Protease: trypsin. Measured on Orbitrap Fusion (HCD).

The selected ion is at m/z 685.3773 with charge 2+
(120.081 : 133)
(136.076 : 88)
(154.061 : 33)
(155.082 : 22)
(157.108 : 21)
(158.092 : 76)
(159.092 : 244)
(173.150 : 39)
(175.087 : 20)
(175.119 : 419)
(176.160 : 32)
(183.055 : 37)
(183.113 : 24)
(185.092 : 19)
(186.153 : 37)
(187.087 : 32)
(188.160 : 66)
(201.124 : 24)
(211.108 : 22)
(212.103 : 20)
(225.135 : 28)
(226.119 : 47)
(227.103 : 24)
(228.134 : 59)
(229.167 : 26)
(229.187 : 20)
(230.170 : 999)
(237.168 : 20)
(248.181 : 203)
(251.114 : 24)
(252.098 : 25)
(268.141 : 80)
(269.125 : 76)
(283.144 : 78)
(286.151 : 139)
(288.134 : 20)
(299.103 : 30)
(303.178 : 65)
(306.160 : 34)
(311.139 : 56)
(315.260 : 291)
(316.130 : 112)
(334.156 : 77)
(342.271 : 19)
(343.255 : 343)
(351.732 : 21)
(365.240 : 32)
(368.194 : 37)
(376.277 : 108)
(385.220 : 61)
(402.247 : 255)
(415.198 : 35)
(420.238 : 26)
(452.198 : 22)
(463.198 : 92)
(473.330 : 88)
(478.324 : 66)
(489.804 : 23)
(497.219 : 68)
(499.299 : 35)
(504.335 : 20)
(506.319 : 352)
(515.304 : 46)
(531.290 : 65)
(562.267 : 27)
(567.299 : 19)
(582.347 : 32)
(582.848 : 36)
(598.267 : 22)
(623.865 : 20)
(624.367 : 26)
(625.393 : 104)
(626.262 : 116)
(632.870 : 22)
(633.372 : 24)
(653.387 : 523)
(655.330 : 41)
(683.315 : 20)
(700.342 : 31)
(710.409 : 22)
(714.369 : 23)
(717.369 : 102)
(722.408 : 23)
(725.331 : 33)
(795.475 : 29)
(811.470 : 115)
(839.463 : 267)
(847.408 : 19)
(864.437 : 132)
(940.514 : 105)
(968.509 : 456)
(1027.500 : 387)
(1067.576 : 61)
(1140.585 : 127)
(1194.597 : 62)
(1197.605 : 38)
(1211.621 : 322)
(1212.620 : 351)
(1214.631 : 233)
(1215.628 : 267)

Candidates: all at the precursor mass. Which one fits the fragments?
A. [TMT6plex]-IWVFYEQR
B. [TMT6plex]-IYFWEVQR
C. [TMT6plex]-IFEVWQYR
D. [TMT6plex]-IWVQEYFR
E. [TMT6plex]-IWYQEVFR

B.

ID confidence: very strong, 99%
Ion assignments: 230.17 is cleaved tag; 653.39 is b3; 968.51 is b5; 175.12 is y1; 1027.50 is y7; 506.32 is b2; 343.26 is b1; 315.26 is a1; 839.46 is b4; 402.25 is y3; 159.09 is imm(W); 286.15 is y2-NH3; 120.08 is imm(F); 864.44 is y6; 626.26 is internal-YFWE; 811.47 is a4; 316.13 is internal-WE; 940.51 is a5; 625.39 is a3; 717.37 is y5; 463.20 is internal-FWE; 136.08 is imm(Y); 283.14 is internal-YF-CO; 334.16 is internal-FW; 158.09 is y1-NH3; 497.22 is internal-YFW; 478.32 is a2; 303.18 is y2; 531.29 is y4; 1067.58 is b6; 385.22 is y3-NH3; 228.13 is internal-VQ; 311.14 is internal-YF; 415.20 is internal-WEV; 306.16 is internal-FW-CO; 700.34 is y5-NH3; 562.27 is internal-FWEV; 157.11 is y1-H2O; 288.13 is internal-WE-CO; 847.41 is y6-NH3